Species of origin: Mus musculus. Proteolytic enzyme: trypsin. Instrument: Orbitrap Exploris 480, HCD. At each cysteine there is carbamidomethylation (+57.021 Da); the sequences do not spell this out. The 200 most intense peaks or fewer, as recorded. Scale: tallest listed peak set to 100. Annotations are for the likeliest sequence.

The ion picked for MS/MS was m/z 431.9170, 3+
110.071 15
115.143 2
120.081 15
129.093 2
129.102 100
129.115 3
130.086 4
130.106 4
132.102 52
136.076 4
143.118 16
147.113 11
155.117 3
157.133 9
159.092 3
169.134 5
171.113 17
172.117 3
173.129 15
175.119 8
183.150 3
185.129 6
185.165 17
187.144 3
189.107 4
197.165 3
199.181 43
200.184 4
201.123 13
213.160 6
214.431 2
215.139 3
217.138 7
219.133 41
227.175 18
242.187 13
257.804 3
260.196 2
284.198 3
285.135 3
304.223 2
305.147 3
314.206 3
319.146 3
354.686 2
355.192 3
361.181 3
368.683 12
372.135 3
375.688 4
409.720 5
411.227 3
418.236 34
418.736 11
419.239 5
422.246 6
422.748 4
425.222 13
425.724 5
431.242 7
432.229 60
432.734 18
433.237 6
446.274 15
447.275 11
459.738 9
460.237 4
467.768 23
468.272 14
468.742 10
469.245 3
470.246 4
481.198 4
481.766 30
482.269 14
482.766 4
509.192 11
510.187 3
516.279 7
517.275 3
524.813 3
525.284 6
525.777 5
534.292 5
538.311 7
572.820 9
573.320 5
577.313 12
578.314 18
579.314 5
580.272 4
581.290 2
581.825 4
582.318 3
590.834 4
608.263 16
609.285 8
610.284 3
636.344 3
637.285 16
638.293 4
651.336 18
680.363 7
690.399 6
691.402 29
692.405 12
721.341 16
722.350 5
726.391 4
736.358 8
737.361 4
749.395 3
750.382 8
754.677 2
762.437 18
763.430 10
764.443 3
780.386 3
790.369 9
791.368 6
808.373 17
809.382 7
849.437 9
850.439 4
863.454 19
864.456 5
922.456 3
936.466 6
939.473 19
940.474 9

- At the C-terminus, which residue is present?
  L/I = leucine or isoleucine.

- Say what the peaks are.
  110.071: immonium H, 132.102: y1, 169.134: b3-H2O(2+), 199.181: a2, 200.184: a2+i, 201.123: y2-H2O, 219.133: y2, 227.175: b2, 314.206: y3-H2O, 355.192: b6-NH3(2+), 372.135: internal-PCN, 470.246: y8(2+), 481.766: b8(2+), 482.269: b8(2+)+i, 482.766: b8(2+)+2i, 509.192: internal-PCNH, 525.284: y9-H2O(2+), 525.777: y9-NH3(2+), 534.292: y9(2+), 538.311: b9(2+), 572.820: b10-H2O(2+), 573.320: b10-H2O(2+)+i, 581.825: b10(2+), 582.318: y10-NH3(2+), 590.834: y10(2+), 608.263: internal-PCNHV, 721.341: internal-PCNHVL, 722.350: internal-PCNHVL+i, 726.391: b6, 863.454: b7, 864.456: b7+i, 922.456: y8-NH3, 939.473: y8, 940.474: y8+i

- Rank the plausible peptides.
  {"IIKPCNHVLSL": "99%"}